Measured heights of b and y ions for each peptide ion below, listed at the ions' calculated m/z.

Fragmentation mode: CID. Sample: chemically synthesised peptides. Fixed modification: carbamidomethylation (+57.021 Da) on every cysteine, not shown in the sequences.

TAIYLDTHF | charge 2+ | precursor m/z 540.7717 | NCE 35
    166.086=34 y1
    173.092=171 b2
    286.176=262 b3
    303.145=28 y2
    316.656=1 y5++
    398.187=6 y6++
    404.193=133 y3
    449.239=192 b4
    454.729=573 y7++
    458.232=165 b8++
    490.248=11 y8++
    519.220=326 y4
    562.324=114 b5
    632.304=536 y5
    677.350=56 b6
    778.398=20 b7
    795.367=1000 y6
    908.451=562 y7
    915.457=92 b8
    979.488=11 y8

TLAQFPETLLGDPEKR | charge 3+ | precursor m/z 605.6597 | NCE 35
    175.119=1 y1
    215.139=94 b2
    265.158=3 y4++
    286.176=28 b3
    303.214=25 y2
    351.182=1 y6++
    407.725=1 y7++
    414.235=24 b4
    432.257=1 y3
    464.267=1 y8++
    514.790=3 y9++
    529.309=22 y4
    561.303=19 b5
    579.312=8 y10++
    644.336=2 y5
    658.356=1 b6
    701.358=197 y6
    701.372=197 y12++
    765.402=151 y13++
    787.398=6 b7
    800.920=1000 y14++
    814.442=4 y7
    820.930=1 b15++
    857.462=13 y15++
    888.446=1 b8
    927.526=1 y8
    1001.530=5 b9
    1028.573=2 y9
    1114.614=1 b10
    1171.636=1 b11
    1254.669=2 y11
    1286.663=3 b12
    1401.737=1 y12

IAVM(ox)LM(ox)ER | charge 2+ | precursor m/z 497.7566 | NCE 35
    175.119=40 y1
    185.128=134 b2
    284.197=57 b3
    304.162=53 y2
    356.162=23 y5++
    405.696=1000 y6++
    431.232=94 b4
    441.215=127 y7++
    451.197=126 y3
    544.316=49 b5
    564.281=209 y4
    691.352=32 b6
    711.316=370 y5
    810.385=338 y6
    820.394=46 b7
    881.422=101 y7

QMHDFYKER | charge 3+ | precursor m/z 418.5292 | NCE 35
    175.119=91 y1
    216.632=23 y3++
    256.600=8 b4++
    260.106=22 b2
    298.164=47 y4++
    304.162=61 y2
    330.134=9 b5++
    371.698=1000 y5++
    397.165=197 b3
    429.211=159 y6++
    432.257=82 y3
    475.713=17 b7++
    497.741=465 y7++
    512.192=53 b4
    540.234=20 b8++
    563.261=91 y8++
    595.320=71 y4
    659.261=5 b5
    742.388=22 y5
    822.324=3 b6
    857.415=2 y6
    950.419=1 b7

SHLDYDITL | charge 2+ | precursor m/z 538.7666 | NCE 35
    225.098=8 b2
    227.108=13 b4++
    233.150=452 y2
    338.182=4 b3
    346.234=15 y3
    366.153=4 b6++
    422.695=50 b7++
    453.209=20 b4
    461.261=53 y4
    473.219=1000 b8++
    495.251=16 y8++
    616.273=35 b5
    624.324=8 y5
    731.299=46 b6
    739.351=1 y6
    844.384=913 b7
    852.435=4 y7
    945.431=332 b8

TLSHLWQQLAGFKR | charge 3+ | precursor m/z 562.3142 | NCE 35
    175.119=81 y1
    215.139=90 b2
    220.119=19 b4++
    254.156=38 y4++
    289.674=84 y5++
    302.171=28 b3
    303.214=46 y2
    346.216=88 y6++
    369.700=31 b6++
    410.245=61 y7++
    433.730=133 b7++
    439.230=131 b4
    450.282=72 y3
    474.275=91 y8++
    497.759=174 b8++
    507.304=608 y4
    552.314=116 b5
    554.301=32 b9++
    567.314=86 y9++
    578.341=887 y5
    589.819=55 b10++
    618.330=65 b11++
    623.856=422 y10++
    691.425=347 y6
    692.386=641 y11++
    735.902=1000 y12++
    738.393=104 b6
    792.444=56 y13++
    819.484=148 y7
    866.452=98 b7
    947.542=32 y8
    994.510=145 b8
    1107.595=26 b9
    1133.621=30 y9
    1178.632=6 b10
    1235.653=3 b11
    1246.705=18 y10
    1382.722=3 b12
    1383.764=1 y11

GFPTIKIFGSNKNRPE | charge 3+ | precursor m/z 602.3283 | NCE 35
    201.111=3 y3++
    205.097=22 b2
    245.113=17 y2
    258.132=2 y4++
    302.150=5 b3
    322.180=14 y5++
    322.692=4 b6++
    379.201=12 y6++
    379.234=12 b7++
    401.214=25 y3
    403.198=12 b4
    422.717=10 y7++
    451.228=29 y8++
    481.279=15 b9++
    515.257=71 y4
    516.282=33 b5
    524.762=51 y9++
    524.795=51 b10++
    581.304=82 y10++
    581.816=49 b11++
    643.352=56 y5
    644.377=73 b6
    645.352=105 y11++
    701.894=85 y12++
    702.885=28 b13++
    752.418=144 y13++
    757.395=156 y6
    757.461=156 b7
    780.936=25 b14++
    800.944=1000 y14++
    829.462=110 b15++
    844.427=14 y7
    874.478=2 y15++
    901.449=12 y8
    904.529=6 b8
    961.551=6 b9
    1048.517=13 y9
    1048.583=13 b10
    1161.601=3 y10
    1162.625=4 b11
    1289.696=1 y11
    1290.720=1 b12

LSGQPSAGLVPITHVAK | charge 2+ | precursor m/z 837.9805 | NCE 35
    258.145=3 b3
    317.218=6 y3
    386.203=116 b4
    454.277=40 y4
    483.256=24 b5
    489.311=5 y9++
    553.340=20 y11++
    555.325=70 y5
    570.288=26 b6
    641.325=56 b7
    645.382=428 y13++
    668.409=17 y6
    698.347=122 b8
    709.412=57 y14++
    729.409=43 b15++
    737.922=182 y15++
    765.462=1000 y7
    811.431=240 b9
    864.530=267 y8
    910.499=243 b10
    977.614=154 y9
    1007.552=20 b11
    1034.636=399 y10
    1105.673=118 y11
    1120.636=33 b12
    1192.705=98 y12
    1221.684=27 b13
    1289.758=945 y13
    1358.743=36 b14
    1474.838=9 y15
    1528.848=45 b16

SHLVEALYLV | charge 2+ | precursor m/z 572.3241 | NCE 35
    225.098=5 b2
    231.170=61 y2
    283.650=12 b5++
    338.182=6 b3
    394.234=72 y3
    437.251=30 b4
    457.243=159 b8++
    507.318=29 y4
    513.785=1000 b9++
    528.808=12 y9++
    566.293=10 b5
    578.355=1 y5
    637.330=9 b6
    707.397=10 y6
    750.414=109 b7
    806.466=4 y7
    913.478=234 b8
    1026.562=49 b9

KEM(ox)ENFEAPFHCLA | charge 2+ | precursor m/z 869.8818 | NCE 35
    258.145=4 b2
    363.170=59 y3
    405.180=15 b3
    408.197=3 y7++
    498.211=6 b8++
    500.229=154 y4
    534.223=38 b4
    546.253=15 y9++
    603.274=13 y10++
    620.271=6 b10++
    647.297=40 y5
    648.266=52 b5
    688.801=279 b11++
    741.313=12 y12++
    744.350=874 y6
    768.816=700 b12++
    795.334=106 b6
    805.834=40 y13++
    815.387=423 y7
    825.358=1000 b13++
    924.377=215 b7
    944.429=80 y8
    995.414=586 b8
    1091.498=95 y9
    1092.467=55 b9
    1205.541=89 y10
    1239.535=221 b10
    1334.583=33 y11
    1376.594=155 b11
    1481.619=26 y12
    1536.625=1 b12
    1610.661=30 y13

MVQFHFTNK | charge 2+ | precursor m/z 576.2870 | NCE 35
    231.116=208 b2
    255.140=6 y4++
    261.156=116 y2
    322.155=11 b5++
    323.669=41 y5++
    359.175=356 b3
    362.203=228 y3
    395.689=22 b6++
    397.203=26 y6++
    446.213=19 b7++
    461.233=485 y7++
    503.234=39 b8++
    506.243=116 b4
    509.272=522 y4
    510.767=448 y8++
    643.302=291 b5
    646.331=626 y5
    790.370=295 b6
    793.399=1000 y6
    891.418=225 b7
    921.458=827 y7
    1005.461=192 b8
    1020.526=94 y8

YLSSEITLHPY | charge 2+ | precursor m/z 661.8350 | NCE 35
    277.155=256 b2
    279.134=399 y2
    364.187=79 b3
    372.208=2 y6++
    416.193=298 y3
    451.219=15 b4
    480.245=2 y8++
    522.772=6 b9++
    523.761=16 y9++
    529.277=113 y4
    571.298=24 b10++
    580.261=159 b5
    580.303=159 y10++
    630.325=731 y5
    693.345=254 b6
    743.409=332 y6
    794.393=65 b7
    872.451=120 y7
    907.477=159 b8
    959.483=158 y8
    1044.536=515 b9
    1046.515=1000 y9
    1141.589=2 b10
    1159.599=19 y10